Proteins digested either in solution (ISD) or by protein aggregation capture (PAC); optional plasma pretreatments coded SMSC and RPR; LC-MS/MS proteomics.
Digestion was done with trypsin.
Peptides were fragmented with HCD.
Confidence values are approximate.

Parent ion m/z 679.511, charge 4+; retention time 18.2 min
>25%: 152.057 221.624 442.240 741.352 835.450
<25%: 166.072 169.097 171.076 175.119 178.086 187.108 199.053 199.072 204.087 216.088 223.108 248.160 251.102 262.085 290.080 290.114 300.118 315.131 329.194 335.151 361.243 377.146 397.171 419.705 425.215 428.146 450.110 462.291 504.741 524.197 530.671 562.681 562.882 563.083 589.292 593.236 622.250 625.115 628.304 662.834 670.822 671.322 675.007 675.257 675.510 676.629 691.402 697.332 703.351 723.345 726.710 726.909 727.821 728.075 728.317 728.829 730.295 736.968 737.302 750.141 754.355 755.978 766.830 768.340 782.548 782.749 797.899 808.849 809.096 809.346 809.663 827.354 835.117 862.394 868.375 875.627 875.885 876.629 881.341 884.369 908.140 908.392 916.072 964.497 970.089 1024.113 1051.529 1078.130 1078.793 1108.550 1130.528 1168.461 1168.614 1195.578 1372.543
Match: C[Carbamidomethyl]EC[Carbamidomethyl]GPGGHVTC[Carbamidomethyl]QEGAAC[Carbamidomethyl]GPHEEC[Carbamidomethyl]R
Conf.: confident, 99%
PTMs: carbamidomethylation on C1, carbamidomethylation on C3, carbamidomethylation on C11, carbamidomethylation on C17 and carbamidomethylation on C23 | Molecular formula: C103H159N37O40S5 | Monoisotopic mass: 2714.0149 Da | Explained intensity: 15% | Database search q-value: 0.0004
Fragment matches: a2 at 262.085, b2 at 290.080, prec-NH3++++ at 675.257, y15++ at 881.341, prec-NH3++++ isotope at 675.510, y20+++ isotope at 737.302, y21+++ at 755.978, y7 at 884.369, b3 at 450.110, y6 at 827.354, y1 at 175.119, y2 at 335.151, prec-H2O++++ at 675.007, y20+++ at 736.968, y10-H2O at 1168.461, b8++ at 428.146, y11++ at 622.250, y4 at 593.236, y12 at 1372.543, y5 at 730.295